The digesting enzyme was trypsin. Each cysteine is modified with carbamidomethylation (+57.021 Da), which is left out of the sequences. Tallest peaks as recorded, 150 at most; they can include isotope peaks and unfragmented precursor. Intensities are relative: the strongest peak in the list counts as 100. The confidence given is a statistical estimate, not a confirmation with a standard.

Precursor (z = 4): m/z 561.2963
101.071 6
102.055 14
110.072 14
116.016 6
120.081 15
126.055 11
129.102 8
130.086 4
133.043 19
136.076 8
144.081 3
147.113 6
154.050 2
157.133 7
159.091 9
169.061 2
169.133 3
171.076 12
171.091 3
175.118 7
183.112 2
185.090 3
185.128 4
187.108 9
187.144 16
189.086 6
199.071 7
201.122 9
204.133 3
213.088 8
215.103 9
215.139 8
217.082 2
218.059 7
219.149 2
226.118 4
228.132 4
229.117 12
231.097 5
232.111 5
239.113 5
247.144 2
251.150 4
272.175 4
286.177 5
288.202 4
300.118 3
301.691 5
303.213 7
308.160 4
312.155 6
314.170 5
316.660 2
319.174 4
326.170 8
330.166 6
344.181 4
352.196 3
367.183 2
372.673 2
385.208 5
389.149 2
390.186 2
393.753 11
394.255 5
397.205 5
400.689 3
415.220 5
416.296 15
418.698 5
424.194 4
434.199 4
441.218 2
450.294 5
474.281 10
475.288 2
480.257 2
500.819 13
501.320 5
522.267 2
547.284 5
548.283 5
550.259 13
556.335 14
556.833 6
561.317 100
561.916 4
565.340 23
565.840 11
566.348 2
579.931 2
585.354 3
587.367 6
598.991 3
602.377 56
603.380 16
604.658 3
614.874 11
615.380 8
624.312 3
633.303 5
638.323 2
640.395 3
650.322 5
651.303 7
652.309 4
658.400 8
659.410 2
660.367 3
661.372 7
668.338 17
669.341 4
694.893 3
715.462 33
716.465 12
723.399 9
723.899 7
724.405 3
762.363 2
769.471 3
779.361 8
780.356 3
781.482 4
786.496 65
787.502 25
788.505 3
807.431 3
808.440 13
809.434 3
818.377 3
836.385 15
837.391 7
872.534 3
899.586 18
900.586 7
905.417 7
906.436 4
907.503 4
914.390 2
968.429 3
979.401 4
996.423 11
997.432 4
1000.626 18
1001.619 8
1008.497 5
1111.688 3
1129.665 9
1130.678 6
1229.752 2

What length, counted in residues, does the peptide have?
Residues: 19.

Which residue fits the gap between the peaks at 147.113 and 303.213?
It works out to 156.100, which fits arginine (R) (residue mass 156.101).

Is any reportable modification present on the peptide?
None to report.

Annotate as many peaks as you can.
147.113 → y1
303.213 → y2
416.296 → y3
602.377 → y4
301.691 → y4^2
715.462 → y5
786.496 → y6
393.753 → y6^2
899.586 → y7
450.294 → y7^2
1000.626 → y8
500.819 → y8^2
1129.665 → y9
565.340 → y9^2
614.874 → y10^2
694.893 → y11^2
723.399 → y12^2
604.658 → y15^3
217.082 → b2
129.102 → y1-18
130.086 → y1-17
585.354 → y4-17
769.471 → y6-17
556.335 → y9-18^2
199.071 → b2-18
300.118 → b3-18
550.259 → b5-18
651.303 → b6-18
779.361 → b7-18
390.186 → b7-18^2
836.385 → b8-18
418.698 → b8-18^2
996.423 → b9-18
905.417 → b16-17^2
102.055 → a1
189.086 → a2
157.133 → internal-IA-28
185.128 → internal-IA
187.144 → internal-TI-28
201.122 → internal-VE-28
213.088 → internal-ET-18
215.139 → internal-TI
218.059 → internal-GC
229.117 → internal-VE
231.097 → internal-ET
239.113 → internal-HT
251.150 → internal-IH
286.177 → internal-TIA
312.155 → internal-VET-18
326.170 → internal-ETI-18
330.166 → internal-VET
344.181 → internal-ETI
352.196 → internal-TIH
389.149 → internal-CVE
415.220 → internal-ETIA
424.194 → internal-HTQG
480.257 → internal-IHTQ
101.071 → immonium Q
110.072 → immonium H
133.043 → immonium C(cam)
159.091 → immonium W
394.255 → y6^2 iso1
501.320 → y8^2 iso1
556.833 → y9-18^2 iso1
565.840 → y9^2 iso1
603.380 → y4 iso1
615.380 → y10^2 iso1
652.309 → b6-18 iso1
716.465 → y5 iso1
723.899 → y12^2 iso1
724.405 → y12^2 iso2
787.502 → y6 iso1
788.505 → y6 iso2
837.391 → b8-18 iso1
900.586 → y7 iso1
997.432 → b9-18 iso1
1130.678 → y9 iso1

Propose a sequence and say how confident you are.
ESTIHTQGCVETIAIWLRK
Assignment confidence: 99%